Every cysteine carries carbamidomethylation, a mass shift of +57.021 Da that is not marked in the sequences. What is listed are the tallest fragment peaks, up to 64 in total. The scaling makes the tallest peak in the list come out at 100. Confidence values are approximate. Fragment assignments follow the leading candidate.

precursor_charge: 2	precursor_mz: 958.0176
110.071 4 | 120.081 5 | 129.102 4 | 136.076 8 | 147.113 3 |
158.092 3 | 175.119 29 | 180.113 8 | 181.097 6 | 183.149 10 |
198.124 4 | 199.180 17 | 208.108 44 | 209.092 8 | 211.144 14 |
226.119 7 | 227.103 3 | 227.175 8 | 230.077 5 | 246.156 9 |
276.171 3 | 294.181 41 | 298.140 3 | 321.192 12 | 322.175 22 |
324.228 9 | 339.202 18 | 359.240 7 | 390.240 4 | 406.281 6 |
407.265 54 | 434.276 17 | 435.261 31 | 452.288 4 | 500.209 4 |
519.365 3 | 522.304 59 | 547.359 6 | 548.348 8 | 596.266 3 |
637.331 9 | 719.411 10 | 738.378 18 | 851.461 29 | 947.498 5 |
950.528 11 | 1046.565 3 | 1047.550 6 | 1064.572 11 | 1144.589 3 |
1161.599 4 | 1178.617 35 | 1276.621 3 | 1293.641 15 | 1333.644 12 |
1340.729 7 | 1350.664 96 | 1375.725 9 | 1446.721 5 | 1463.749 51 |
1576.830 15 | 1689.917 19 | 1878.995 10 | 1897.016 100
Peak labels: y12+ 1350.66, y4+ 522.30, y13+ 1463.75, b2-H2O+ 208.11, y10+ 1178.62, b4-NH3+ 435.26, y1+ 175.12, b8+ 851.46, b3-NH3+ 322.18, y15+ 1689.92, b3+ 339.20, y6+ 738.38, b4-H2O+ 434.28, internal-LL-CO 199.18, y14+ 1576.83, y11+ 1293.64, internal-PL 211.14, b3-H2O+ 321.19, y12-NH3+ 1333.64, y8+ 950.53, b10+ 1064.57, b7-H2O+ 719.41, internal-PL-CO 183.15, y2+ 246.16, y5+ 637.33, b13-H2O+ 1375.73, internal-PLL 324.23, imm Y 136.08, b2-NH3+ 209.09, internal-LL 227.18, b5-NH3+ 548.35, y3+ 359.24, b2+ 226.12, b10-NH3+ 1047.55, b5-H2O+ 547.36, internal-DN 230.08, y13-NH3+ 1446.72, b9-H2O+ 947.50, a2+ 198.12, b4+ 452.29, y10-NH3+ 1161.60, b10-H2O+ 1046.57, y11-NH3+ 1276.62, y1-NH3+ 158.09
Candidate peptides:
* QPLLLGDNNVLTDYLAR, secure
Modified residues: none; Theoretical neutral mass: 1914.0211 Da; Precursor mass error: -0.2 ppm; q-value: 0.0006; Precursor neutral mass: 1914.021 Da

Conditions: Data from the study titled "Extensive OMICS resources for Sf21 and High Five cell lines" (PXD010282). Species in the dataset: Spodoptera frugiperda and Trichoplusia ni. Recorded for this sample: strain: Sf21; material: cells; extract: tryptic peptides, high pH reversed-phase prefractionated; method: MaxQuant Andromeda peak list, HCD FTMS. Proteolysis: trypsin. The software merged each recognised isotope cluster into one peak at charge 1.